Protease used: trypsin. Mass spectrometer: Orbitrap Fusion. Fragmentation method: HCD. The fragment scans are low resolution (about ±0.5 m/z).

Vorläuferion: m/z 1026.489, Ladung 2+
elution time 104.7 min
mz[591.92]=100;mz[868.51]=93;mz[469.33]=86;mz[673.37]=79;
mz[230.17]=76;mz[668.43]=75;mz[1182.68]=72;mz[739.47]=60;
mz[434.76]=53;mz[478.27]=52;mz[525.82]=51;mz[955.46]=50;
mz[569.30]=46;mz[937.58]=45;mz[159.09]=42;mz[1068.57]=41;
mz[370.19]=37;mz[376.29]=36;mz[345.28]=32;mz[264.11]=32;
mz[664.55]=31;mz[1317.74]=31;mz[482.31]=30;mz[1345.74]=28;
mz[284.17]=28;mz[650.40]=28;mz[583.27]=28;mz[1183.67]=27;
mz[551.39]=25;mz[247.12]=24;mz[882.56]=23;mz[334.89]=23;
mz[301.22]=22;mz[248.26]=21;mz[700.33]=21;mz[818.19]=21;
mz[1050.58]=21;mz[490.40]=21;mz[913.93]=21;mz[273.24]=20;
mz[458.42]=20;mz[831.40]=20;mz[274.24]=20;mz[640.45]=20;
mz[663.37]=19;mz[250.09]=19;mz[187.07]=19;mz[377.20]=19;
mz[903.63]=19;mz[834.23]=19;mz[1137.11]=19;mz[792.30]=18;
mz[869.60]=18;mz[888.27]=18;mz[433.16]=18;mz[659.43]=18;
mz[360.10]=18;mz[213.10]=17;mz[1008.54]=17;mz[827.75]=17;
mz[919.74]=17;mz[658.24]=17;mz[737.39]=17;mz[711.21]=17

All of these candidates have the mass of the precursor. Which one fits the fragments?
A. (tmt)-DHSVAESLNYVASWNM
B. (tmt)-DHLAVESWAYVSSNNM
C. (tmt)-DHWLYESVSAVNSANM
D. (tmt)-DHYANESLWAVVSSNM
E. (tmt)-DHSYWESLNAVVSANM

Answer A: (tmt)-DHSVAESLNYVASWNM. Series b and y, matched ions: 13 for A, 3 for B, 6 for C, 5 for D and 5 for E.

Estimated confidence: 99%
Marked peaks: imm W 159.09, y2-NH3+ 247.12, y2+ 264.11, b1+ 345.28, y3-NH3+ 433.16, b2+ 482.31, b3-H2O+ 551.39, b3+ 569.30, b9++ 591.92, a4+ 640.45, b4-H2O+ 650.40, b4+ 668.43, b10++ 673.37, b5+ 739.47, b6+ 868.51, b6+ iso1 869.60, b7-H2O+ 937.58, b7+ 955.46, b8-H2O+ 1050.58, b8+ 1068.57, b9+ 1182.68, b9+ iso1 1183.67, b10+ 1345.74